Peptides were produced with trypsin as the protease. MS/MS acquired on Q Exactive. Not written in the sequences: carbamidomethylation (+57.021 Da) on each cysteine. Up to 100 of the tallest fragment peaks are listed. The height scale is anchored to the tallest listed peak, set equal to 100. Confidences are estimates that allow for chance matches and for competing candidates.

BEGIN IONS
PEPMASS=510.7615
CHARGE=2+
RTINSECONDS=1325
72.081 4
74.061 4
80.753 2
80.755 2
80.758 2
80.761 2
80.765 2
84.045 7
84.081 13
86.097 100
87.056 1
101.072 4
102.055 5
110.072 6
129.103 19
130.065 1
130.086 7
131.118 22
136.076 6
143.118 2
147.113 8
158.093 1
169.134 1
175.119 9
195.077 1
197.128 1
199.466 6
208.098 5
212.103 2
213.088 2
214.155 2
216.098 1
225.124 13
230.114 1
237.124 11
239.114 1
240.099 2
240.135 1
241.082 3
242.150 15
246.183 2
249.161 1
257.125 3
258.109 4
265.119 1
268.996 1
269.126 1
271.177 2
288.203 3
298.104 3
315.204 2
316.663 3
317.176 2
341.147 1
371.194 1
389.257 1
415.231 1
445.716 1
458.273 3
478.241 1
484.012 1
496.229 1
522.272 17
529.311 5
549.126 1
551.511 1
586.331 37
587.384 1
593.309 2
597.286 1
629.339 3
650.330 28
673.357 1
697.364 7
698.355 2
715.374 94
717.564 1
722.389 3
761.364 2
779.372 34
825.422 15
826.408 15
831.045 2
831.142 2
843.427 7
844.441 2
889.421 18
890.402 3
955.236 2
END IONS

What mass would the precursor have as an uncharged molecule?
Evaluating 2 × (m/z − 1.00728) gives 1019.508 Da.

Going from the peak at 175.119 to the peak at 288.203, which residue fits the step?
The separation is 113.084, consistent with leucine or isoleucine (L/I) at residue mass 113.084.

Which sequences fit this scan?
IQEGASM(ox)IR - 0.99

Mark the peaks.
y1 = 175.119; y2 = 288.203; y4 = 522.272; y5 = 593.309; y6 = 650.330; y7 = 779.372; b2 = 242.150; b3 = 371.194; y1-NH3 = 158.093; y2-NH3 = 271.177; y4-CH4SO = 458.273; y5-CH4SO = 529.311; y6-CH4SO = 586.331; y6-H2O 2+ = 316.663; y7-CH4SO = 715.374; y7-H2O = 761.364; y8-CH4SO = 843.427; y8-H2O = 889.421; y8-NH3 = 890.402; b2-NH3 = 225.124; a2 = 214.155; internal-GAS = 216.098; internal-EGA-H2O = 240.099; internal-EGA = 258.109; Imm-E-H2O = 84.045; Imm-L/I = 86.097; Imm-Q = 101.072; Imm-E = 102.055